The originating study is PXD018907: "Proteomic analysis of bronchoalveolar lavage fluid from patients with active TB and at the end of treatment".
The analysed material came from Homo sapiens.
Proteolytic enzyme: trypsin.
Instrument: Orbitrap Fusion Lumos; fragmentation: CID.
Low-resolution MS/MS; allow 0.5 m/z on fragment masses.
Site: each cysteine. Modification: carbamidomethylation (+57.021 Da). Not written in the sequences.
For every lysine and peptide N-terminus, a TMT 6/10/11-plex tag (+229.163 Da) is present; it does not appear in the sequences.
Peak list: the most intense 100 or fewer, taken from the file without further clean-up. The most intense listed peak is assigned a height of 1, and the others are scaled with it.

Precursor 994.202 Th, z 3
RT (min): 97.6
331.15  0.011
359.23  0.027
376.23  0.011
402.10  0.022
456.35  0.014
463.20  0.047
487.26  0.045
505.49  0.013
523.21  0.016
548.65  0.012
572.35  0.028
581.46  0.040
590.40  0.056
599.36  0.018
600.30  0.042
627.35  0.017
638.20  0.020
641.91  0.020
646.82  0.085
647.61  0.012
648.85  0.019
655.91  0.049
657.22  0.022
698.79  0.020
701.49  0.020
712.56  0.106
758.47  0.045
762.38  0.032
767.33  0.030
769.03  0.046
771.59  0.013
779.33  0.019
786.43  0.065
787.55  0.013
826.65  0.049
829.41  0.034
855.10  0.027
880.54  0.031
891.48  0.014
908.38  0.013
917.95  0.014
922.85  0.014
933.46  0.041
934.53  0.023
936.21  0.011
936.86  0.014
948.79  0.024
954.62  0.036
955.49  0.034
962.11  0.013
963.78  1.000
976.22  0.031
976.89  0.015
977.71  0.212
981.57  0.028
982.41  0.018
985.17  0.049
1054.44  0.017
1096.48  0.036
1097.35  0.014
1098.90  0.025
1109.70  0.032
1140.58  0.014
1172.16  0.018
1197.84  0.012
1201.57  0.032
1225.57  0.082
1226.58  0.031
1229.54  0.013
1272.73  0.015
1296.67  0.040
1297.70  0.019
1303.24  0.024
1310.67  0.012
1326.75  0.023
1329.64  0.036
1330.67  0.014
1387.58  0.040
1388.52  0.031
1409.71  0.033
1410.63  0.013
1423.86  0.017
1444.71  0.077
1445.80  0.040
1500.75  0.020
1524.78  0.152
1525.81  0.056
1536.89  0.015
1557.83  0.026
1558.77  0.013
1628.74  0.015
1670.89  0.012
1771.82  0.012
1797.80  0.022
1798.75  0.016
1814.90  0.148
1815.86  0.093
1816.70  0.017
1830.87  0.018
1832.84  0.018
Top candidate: IGLEEHTSTLLLN[+0.9840]GYQTLEDFK, probability 98%
Modifications: deamidation on N13
Molecular formula: C129[13C]8H216N28[15N]2O43
Intensity explained: 48%
Backbone bonds with an ion: 10 of 21
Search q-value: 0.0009
Source protein: SAM and SH3 domain-containing protein 3 (SASH3, O75995)
Residues: 264-285
Taxon: Homo sapiens
Measured neutral mass: 2979.584 Da
Order not shown by the fragments: I1-L10, T17-L18, D20-F21
Assignments:
  359.23 y1-NH3+
  638.20 y3+
  646.82 b10-H2O++
  655.91 b10++
  712.56 b11++
  767.33 y4+
  769.03 b12++
  826.65 b13++
  855.10 b14++
  963.78 y6-H2O+
  977.71 y15-H2O++
  981.57 y6+
  982.41 y6+ isotope
  1109.70 y7+
  1225.57 y19-H2O++
  1303.24 b21++
  1329.64 y9+
  1330.67 y9+ isotope
  1444.71 y10+
  1445.80 y10+ isotope
  1557.83 y11+
  1558.77 y11+ isotope